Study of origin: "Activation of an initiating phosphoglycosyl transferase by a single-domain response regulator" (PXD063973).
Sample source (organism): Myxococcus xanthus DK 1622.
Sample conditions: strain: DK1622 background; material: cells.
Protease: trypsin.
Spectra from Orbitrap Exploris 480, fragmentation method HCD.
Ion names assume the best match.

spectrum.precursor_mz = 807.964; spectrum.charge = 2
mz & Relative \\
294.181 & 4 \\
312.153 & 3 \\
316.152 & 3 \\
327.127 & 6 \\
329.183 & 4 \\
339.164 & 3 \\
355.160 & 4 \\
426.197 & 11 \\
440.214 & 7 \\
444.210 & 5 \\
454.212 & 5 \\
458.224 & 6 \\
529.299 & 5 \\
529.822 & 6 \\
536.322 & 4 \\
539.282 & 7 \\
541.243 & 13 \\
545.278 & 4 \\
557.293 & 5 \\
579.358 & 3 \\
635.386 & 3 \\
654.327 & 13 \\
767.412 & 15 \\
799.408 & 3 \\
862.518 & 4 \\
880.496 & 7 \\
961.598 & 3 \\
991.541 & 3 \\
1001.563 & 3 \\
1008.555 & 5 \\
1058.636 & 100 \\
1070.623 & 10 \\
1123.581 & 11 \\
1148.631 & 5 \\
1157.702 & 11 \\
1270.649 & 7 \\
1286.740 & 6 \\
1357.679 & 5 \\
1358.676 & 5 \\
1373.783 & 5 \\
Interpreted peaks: y_4 at 536.322, y_5 at 635.386, y_7 at 862.518, y_8 at 961.598, y_9 at 1058.636, y_9^2 at 529.822, y_10 at 1157.702, y_10^2 at 579.358, y_11 at 1286.740, y_12 at 1373.783, b_4 at 329.183, b_5 at 458.224, b_6 at 557.293, b_5-18 at 440.214, b_6-18 at 539.282, a_6 at 529.299, int SEV at 316.152
First choice: GALSEVPVQVVFLTR
Probability: 99%
PTMs: none
Chemical formula: C74H123N19O21
Calculated mass: 1613.9141 Da
Matched intensity: 55%
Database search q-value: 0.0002
From protein: FeS assembly protein SufD (sufD, Q1DD58)